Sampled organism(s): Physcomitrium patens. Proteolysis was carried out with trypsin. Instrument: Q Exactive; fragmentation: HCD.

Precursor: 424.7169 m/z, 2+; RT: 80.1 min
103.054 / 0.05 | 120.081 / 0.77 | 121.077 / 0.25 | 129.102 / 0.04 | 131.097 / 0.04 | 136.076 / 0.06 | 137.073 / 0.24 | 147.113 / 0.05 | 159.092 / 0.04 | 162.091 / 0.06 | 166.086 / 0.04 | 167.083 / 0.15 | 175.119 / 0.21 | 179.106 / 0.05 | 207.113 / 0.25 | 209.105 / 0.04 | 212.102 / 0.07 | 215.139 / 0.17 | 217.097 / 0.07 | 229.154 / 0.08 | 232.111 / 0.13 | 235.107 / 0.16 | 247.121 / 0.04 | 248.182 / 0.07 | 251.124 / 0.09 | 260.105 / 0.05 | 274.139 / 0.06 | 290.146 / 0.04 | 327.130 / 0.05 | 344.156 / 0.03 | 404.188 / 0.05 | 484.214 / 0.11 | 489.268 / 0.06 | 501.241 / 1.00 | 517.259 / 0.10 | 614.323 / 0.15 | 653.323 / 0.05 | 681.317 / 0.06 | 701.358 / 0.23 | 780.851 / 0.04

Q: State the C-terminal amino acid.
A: Arginine (R).

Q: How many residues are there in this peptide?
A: 7 residues in total.

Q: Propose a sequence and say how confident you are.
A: FSIPNDR
Match probability: 0.99

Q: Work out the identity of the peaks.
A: 175.119 [y1] | 290.146 [y2] | 404.188 [y3] | 501.241 [y4] | 251.124 [y4++] | 614.323 [y5] | 701.358 [y6] | 235.107 [b2] | 484.214 [y4-NH3] | 217.097 [b2-H2O] | 207.113 [a2] | 212.102 [int(PN)] | 327.130 [int(PND)] | 120.081 [imm F]

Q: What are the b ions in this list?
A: b2.

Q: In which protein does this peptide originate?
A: Plastid lipid-associated protein/fibrillin conserved domain-containing protein (LOC112292054, A0A2K1JBW0), residues 338 to 344.